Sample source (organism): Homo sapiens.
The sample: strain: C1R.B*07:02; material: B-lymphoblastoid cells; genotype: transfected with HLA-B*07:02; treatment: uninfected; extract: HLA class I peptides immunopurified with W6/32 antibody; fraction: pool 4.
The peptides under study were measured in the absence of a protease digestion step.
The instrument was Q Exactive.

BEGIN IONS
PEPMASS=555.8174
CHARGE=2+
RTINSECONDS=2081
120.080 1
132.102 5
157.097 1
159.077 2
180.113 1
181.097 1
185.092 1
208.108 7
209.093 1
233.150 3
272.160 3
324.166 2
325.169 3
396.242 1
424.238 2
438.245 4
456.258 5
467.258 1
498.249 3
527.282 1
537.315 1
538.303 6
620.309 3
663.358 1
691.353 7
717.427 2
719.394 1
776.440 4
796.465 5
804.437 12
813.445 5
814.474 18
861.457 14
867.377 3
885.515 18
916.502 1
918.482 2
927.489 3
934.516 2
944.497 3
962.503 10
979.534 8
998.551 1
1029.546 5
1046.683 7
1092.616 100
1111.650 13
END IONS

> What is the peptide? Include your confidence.
QPAPSRALGTL (0.99)

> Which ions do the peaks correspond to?
mz,ion
814.474,y8
885.515,y9
861.457,b9-NH3
804.437,b8-NH3
962.503,b10-NH3
979.534,b10
691.353,b7-NH3
208.108,b2-H2O
132.102,y1
796.465,y8-H2O
272.160,y3-H2O
620.309,b6-NH3
233.150,y2
717.427,y7
209.093,b2-NH3

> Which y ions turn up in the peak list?
y1, y2, y7, y8 and y9.

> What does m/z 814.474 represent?
The annotation at m/z 814.474 is y8, which stands for the last 8 residues (PSRALGTL), charge 1+.

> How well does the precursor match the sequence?
Calc. m/z 555.8169, error +0.8 ppm.

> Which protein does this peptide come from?
Microtubule-associated serine/threonine-protein kinase 2 (MAST2, Q6P0Q8), residues 1471 to 1481.